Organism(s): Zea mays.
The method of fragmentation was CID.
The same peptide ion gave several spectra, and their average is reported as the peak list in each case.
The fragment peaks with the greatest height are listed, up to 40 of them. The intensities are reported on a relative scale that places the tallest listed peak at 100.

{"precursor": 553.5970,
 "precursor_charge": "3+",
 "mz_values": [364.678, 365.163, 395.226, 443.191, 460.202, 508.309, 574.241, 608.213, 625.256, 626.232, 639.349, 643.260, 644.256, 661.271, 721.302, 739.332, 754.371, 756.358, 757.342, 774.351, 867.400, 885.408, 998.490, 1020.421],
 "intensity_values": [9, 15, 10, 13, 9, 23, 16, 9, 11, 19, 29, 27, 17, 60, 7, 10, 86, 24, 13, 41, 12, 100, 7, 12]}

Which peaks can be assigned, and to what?
y3 (395.226); y4 (508.309); y5 (639.349); y6 (754.371); y7 (885.408); y8 (998.490); b4 (460.202); b5 (574.241); b6 (661.271); b7 (774.351); b9 (1020.421); y7-H2O (867.400); b6-H2O (643.260); b6-NH3 (644.256); b7-H2O (756.358); b7-NH3 (757.342)

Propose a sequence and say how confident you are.
EKDSNSLMDMLTFK (0.99)

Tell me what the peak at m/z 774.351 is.
The ion at m/z 774.351 is b7, corresponding to the first 7 residues (EKDSNSL), charge 1+.